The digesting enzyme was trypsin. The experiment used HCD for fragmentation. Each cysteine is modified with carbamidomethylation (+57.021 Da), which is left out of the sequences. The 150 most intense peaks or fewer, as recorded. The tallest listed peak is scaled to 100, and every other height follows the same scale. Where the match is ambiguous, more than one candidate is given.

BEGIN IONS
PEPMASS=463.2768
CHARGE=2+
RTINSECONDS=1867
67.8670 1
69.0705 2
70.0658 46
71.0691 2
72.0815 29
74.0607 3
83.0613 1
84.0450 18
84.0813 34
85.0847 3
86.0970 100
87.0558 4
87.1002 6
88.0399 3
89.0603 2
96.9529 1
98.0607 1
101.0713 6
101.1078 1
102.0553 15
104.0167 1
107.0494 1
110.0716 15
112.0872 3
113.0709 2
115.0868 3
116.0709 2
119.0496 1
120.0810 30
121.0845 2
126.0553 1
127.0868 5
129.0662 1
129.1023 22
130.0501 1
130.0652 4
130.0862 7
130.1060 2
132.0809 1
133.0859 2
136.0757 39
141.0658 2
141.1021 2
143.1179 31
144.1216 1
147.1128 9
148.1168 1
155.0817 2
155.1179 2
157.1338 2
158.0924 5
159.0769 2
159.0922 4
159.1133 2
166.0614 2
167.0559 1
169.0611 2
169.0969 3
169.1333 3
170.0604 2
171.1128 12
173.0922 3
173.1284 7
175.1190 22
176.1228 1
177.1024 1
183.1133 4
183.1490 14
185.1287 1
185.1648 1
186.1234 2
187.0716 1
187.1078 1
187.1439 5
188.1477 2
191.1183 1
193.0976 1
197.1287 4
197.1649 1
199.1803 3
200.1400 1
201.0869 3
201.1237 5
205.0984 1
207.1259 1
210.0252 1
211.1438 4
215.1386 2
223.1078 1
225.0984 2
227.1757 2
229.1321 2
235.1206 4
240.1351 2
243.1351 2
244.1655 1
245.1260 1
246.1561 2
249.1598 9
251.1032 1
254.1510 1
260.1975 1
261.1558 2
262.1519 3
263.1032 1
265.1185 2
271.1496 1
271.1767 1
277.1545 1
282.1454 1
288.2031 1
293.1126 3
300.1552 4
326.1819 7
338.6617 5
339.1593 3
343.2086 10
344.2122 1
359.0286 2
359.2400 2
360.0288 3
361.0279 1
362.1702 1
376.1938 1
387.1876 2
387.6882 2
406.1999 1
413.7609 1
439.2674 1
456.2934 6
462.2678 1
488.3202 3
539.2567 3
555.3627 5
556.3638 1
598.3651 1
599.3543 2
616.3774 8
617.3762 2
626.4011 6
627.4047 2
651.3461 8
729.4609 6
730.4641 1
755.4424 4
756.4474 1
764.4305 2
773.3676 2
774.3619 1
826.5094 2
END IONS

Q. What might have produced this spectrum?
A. GLEAVLPAR
Estimated probability: 99%

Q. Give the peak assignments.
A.
| m/z | ion |
|---|---|
| 70.0658 | immonium P |
| 71.0691 | immonium P 13C |
| 72.0815 | immonium V |
| 84.0450 | immonium E-18 |
| 86.0970 | immonium L/I |
| 87.1002 | immonium L/I 13C |
| 102.0553 | immonium E |
| 112.0872 | immonium R-17 |
| 141.1021 | PA-28 internal |
| 143.1179 | a2 |
| 144.1216 | a2 13C |
| 158.0924 | y1-17 |
| 169.0969 | PA internal |
| 171.1128 | b2 |
| 173.0922 | EA-28 internal |
| 175.1190 | y1 |
| 176.1228 | y1 13C |
| 183.1490 | LP-28 internal |
| 201.0869 | EA internal |
| 211.1438 | LP internal |
| 215.1386 | LE-28 internal |
| 229.1321 | y2-17 |
| 243.1351 | LE internal |
| 246.1561 | y2 |
| 282.1454 | b3-18 |
| 300.1552 | b3 |
| 326.1819 | y3-17 |
| 343.2086 | y3 |
| 344.2122 | y3 13C |
| 439.2674 | y4-17 |
| 456.2934 | y4 |
| 555.3627 | y5 |
| 556.3638 | y5 13C |
| 626.4011 | y6 |
| 627.4047 | y6 13C |
| 755.4424 | y7 |
| 756.4474 | y7 13C |

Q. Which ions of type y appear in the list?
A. y1, y2, y3, y4, y5, y6 and y7.

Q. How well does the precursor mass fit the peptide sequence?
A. The theoretical value, m/z 463.2769, yields a relative error of -0.2 ppm.

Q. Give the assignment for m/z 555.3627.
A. m/z 555.3627 is labelled y5, which refers to the last 5 residues (VLPAR), charge 1+.